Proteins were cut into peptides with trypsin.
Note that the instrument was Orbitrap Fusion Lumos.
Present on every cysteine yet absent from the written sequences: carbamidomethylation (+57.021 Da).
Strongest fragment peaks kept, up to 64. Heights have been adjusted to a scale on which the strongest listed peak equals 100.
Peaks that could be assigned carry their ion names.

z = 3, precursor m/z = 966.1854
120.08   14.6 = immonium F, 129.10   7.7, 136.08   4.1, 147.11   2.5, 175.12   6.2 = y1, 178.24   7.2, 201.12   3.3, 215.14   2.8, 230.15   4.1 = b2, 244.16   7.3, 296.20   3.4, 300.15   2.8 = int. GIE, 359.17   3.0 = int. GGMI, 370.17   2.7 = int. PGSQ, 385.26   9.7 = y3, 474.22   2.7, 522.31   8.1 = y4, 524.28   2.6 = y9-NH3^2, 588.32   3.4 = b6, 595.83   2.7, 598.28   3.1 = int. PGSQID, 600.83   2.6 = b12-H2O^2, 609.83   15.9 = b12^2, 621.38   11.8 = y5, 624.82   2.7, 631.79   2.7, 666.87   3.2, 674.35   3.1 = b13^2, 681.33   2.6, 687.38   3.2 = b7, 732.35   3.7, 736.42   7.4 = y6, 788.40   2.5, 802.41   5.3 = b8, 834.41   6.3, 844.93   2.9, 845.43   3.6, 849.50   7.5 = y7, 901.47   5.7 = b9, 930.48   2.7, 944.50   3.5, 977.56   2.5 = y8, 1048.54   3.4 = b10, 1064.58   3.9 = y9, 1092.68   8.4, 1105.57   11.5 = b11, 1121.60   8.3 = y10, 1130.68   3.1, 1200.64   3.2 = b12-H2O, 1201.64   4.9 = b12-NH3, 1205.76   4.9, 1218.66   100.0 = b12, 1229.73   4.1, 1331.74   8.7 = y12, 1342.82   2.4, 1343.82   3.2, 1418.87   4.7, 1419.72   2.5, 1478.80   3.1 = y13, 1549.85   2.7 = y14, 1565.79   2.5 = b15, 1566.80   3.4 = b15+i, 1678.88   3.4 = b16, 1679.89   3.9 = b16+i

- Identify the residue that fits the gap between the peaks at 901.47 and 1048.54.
  Observed 147.07, residue mass 147.07, matched to phenylalanine (F).

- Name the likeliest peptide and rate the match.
  1. TKGGMIVDVFGIEAFLPGSQIDVHPIR [confident, 99%]

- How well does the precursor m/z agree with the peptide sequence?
  Theoretical m/z 966.1845; mass error +0.9 ppm.

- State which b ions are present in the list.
  b2, b6, b7, b8, b9, b10, b11, b12, b13, b15 and b16.

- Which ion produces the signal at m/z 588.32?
  m/z 588.32 represents b6, namely the first 6 residues (TKGGMI), charge 1+.